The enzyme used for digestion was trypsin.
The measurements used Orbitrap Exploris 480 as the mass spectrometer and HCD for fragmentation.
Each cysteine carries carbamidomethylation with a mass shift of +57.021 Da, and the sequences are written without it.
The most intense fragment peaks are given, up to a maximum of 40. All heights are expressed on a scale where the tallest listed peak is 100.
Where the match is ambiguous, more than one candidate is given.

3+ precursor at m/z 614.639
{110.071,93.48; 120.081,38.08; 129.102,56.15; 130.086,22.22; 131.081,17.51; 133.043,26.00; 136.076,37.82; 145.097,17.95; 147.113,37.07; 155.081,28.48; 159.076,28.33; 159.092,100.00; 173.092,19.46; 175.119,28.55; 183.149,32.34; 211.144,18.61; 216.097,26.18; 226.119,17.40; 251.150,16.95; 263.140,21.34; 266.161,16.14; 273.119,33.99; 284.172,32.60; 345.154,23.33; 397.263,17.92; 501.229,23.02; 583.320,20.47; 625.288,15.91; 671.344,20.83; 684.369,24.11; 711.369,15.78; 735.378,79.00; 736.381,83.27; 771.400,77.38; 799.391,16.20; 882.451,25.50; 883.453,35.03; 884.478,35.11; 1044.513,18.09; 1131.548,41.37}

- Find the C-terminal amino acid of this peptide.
  Lysine, K.

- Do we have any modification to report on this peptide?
  No modification to report.

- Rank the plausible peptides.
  {"TGNLDPLSCISTADLHK": "99%"}

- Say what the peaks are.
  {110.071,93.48 [imm H]; 120.081,38.08 [?]; 129.102,56.15 [y1-H2O]; 130.086,22.22 [y1-NH3]; 131.081,17.51 [a2]; 133.043,26.00 [imm C(cam)]; 136.076,37.82 [?]; 145.097,17.95 [int(TA-CO)]; 147.113,37.07 [y1]; 155.081,28.48 [int(TA-H2O)]; 159.076,28.33 [b2]; 159.092,100.00 [?]; 173.092,19.46 [int(TA)]; 175.119,28.55 [?]; 183.149,32.34 [int(PL-CO)]; 211.144,18.61 [int(PL)]; 216.097,26.18 [?]; 226.119,17.40 [?]; 251.150,16.95 [int(LH)]; 263.140,21.34 [?]; 266.161,16.14 [y2-H2O]; 273.119,33.99 [b3]; 284.172,32.60 [y2]; 345.154,23.33 [?]; 397.263,17.92 [?]; 501.229,23.02 [b5]; 583.320,20.47 [y5]; 625.288,15.91 [?]; 671.344,20.83 [y12(2+)]; 684.369,24.11 [y6]; 711.369,15.78 [b7]; 735.378,79.00 [?]; 736.381,83.27 [?]; 771.400,77.38 [y7]; 799.391,16.20 [?]; 882.451,25.50 [?]; 883.453,35.03 [?]; 884.478,35.11 [y8]; 1044.513,18.09 [y9]; 1131.548,41.37 [y10]}

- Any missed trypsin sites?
  Count: 0.